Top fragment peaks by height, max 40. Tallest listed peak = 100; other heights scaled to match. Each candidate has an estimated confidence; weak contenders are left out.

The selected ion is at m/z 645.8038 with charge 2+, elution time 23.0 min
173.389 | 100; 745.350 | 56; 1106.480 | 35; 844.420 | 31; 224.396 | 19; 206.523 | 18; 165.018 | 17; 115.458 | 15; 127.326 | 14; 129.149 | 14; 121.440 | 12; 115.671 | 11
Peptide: AIDM[Oxidation]VEADASPR 90%
Mods: oxidation on M4; Chemical formula: C52H87N15O21S; Calculated monoisotopic mass: 1289.5922 Da; Mass error: +0.7 ppm; Explained intensity: 36%; Stretches of unproven order: A1-I2, D3-M4, E6-R12
Interpreted peaks:
173.389 | 100 [unassigned]; 745.350 | 56 [y7+]; 1106.480 | 35 [y10+]; 844.420 | 31 [y8+]; 224.396 | 19 [unassigned]; 206.523 | 18 [unassigned]; 165.018 | 17 [unassigned]; 115.458 | 15 [unassigned]; 127.326 | 14 [unassigned]; 129.149 | 14 [unassigned]; 121.440 | 12 [unassigned]; 115.671 | 11 [unassigned]

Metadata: Species of origin: Ferrimicrobium acidiphilum DSM 19497. Sample conditions: run type: fraction series; strain: DSM 19497; material: cells; fraction: basic reverse phase fraction 04. Digestion was done with trypsin. Fragment spectra were generated by HCD and measured on Orbitrap Fusion.